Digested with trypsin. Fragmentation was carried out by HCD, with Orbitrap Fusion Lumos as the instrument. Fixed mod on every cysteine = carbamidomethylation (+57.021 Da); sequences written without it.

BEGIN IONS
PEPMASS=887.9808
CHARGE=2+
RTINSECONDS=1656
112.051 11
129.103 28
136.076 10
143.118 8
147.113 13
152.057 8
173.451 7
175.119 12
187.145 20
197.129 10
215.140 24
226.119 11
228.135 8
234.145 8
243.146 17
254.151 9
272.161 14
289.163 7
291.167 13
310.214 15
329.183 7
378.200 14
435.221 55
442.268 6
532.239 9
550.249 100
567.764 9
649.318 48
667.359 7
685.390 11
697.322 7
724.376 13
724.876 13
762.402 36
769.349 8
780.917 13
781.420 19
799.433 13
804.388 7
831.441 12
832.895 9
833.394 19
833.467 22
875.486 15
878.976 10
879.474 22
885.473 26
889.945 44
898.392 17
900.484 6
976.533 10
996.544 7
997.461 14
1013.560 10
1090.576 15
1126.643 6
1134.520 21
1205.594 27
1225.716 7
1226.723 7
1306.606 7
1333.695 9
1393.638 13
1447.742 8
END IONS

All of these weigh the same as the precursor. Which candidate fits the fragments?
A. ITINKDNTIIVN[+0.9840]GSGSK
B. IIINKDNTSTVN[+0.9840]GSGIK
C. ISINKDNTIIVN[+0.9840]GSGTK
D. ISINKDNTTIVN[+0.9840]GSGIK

Option A. Matching b and y ions: 26 for A, 2 for B, 2 for C and 2 for D.

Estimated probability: 0.99
Matched peaks:
| m/z | ion |
|---|---|
| 129.103 | y1-H2O+ |
| 147.113 | y1+ |
| 187.145 | a2+ |
| 197.129 | b2-H2O+ |
| 215.140 | b2+ |
| 228.135 | IN internal |
| 234.145 | y2+ |
| 243.146 | NK internal |
| 291.167 | y3+ |
| 310.214 | b3-H2O+ |
| 329.183 | TIN internal |
| 378.200 | y4+ |
| 435.221 | y5+ |
| 442.268 | b4+ |
| 532.239 | y6-H2O+ |
| 550.249 | y6+ |
| 649.318 | y7+ |
| 667.359 | y13++ |
| 685.390 | b6+ |
| 724.376 | y14++ |
| 724.876 | y14++ 13C |
| 762.402 | y8+ |
| 780.917 | y15++ |
| 781.420 | b7-H2O+ |
| 799.433 | b7+ |
| 831.441 | y16++ |
| 875.486 | y9+ |
| 878.976 | precursor-H2O++ |
| 879.474 | precursor-NH3++ |
| 900.484 | b8+ |
| 976.533 | y10+ |
| 996.544 | b9-NH3+ |
| 1013.560 | b9+ |
| 1090.576 | y11+ |
| 1126.643 | b10+ |
| 1205.594 | y12+ |
| 1225.716 | b11+ |
| 1226.723 | b11+ 13C |
| 1333.695 | y13+ |
| 1447.742 | y14+ |